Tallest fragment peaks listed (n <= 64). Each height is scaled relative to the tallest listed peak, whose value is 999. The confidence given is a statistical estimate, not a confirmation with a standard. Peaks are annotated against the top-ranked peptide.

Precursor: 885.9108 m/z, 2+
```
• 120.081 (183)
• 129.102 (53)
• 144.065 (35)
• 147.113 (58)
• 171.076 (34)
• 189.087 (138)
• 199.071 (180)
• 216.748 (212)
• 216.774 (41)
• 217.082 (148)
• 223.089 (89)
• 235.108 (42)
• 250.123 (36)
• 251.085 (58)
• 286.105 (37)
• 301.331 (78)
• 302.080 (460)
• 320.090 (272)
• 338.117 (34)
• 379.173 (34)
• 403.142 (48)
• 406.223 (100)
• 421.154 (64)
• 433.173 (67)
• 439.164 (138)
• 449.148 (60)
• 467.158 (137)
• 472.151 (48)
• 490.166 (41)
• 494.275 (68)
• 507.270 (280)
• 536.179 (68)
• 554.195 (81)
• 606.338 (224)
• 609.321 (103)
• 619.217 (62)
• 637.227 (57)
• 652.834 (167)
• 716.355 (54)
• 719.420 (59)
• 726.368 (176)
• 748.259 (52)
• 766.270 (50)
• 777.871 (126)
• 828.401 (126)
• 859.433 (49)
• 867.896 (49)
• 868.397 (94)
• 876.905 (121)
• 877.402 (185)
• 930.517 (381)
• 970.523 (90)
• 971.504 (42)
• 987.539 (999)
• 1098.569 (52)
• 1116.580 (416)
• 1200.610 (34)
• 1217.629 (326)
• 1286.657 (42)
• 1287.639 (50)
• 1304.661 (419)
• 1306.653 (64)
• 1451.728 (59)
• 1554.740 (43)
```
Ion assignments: 147.11 y1, 250.12 y2, 406.22 y3, 507.27 y4, 606.34 y5, 719.42 y6, 930.52 y8, 987.54 y9, 494.28 y9²⁺, 1116.58 y10, 1217.63 y11, 609.32 y11²⁺, 1304.66 y12, 652.83 y12²⁺, 1451.73 y13, 726.37 y13²⁺, 1554.74 y14, 777.87 y14²⁺, 828.40 y15²⁺, 217.08 b2, 320.09 b3, 467.16 b4, 554.20 b5, 129.10 y1-H2O, 1098.57 y10-H2O, 1200.61 y11-NH3, 1286.66 y12-H2O, 1287.64 y12-NH3, 199.07 b2-H2O, 302.08 b3-H2O, 449.15 b4-H2O, 536.18 b5-H2O, 637.23 b6-H2O, 766.27 b7-H2O, 189.09 a2, 439.16 a4, 876.91 p-H2O²⁺, 877.40 p-NH3²⁺, 223.09 int. CF-CO, 235.11 int. FS, 251.09 int. CF, 338.12 int. CFS, 120.08 immonium F
Proposed sequence: DTCFSTEGPNLVTRCK
Reliability: confident, 99%
Other contenders: none close
Share of listed intensity explained: 84%
Cleavages seen: 14 of 15
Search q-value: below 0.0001
Organism: Mus musculus
Neutral mass: 1769.807 Da

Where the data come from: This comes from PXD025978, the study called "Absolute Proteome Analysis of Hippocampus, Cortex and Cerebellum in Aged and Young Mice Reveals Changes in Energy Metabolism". Organism(s): Mus musculus. The proteins underwent trypsin digestion. Instrument: Q Exactive HF (fragmentation by HCD).